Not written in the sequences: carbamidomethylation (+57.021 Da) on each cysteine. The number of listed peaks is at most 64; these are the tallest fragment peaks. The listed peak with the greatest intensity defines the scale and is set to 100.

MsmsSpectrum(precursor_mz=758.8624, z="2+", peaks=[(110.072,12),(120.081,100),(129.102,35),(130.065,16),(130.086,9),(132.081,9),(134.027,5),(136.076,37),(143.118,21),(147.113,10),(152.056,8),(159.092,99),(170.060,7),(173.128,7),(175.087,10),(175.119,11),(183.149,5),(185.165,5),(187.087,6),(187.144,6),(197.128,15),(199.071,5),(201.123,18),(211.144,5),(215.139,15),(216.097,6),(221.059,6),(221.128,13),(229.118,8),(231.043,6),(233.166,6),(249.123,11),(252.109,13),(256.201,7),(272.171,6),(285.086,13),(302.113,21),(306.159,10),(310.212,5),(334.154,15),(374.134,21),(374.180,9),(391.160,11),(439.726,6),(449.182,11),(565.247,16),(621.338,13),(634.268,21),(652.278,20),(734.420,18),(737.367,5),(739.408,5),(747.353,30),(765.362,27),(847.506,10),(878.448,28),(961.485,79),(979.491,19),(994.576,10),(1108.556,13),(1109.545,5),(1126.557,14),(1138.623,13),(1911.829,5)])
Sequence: YRSMTLLNTM[Oxidation]DR
Probability correct: 40%
Other candidates: nothing close
Observed mass: 1515.710 Da
Ion assignments: 136.076 (Imm-Y), 175.119 (y1), 374.180 (y6-H2O^2), 439.726 (y7^2), 634.268 (y5-H2O), 652.278 (y5), 747.353 (y6-H2O), 765.362 (y6), 878.448 (y7), 961.485 (b8-H2O)

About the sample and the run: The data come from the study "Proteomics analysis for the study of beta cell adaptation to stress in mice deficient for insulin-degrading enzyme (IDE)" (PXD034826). Species sampled: Mus musculus. Sample details: strain: NOD; material: pancreatic islets. The digestion used trypsin. Source instrument: timsTOF. Processing: isotope clusters collapsed and converted to charge 1; other peaks left as measured.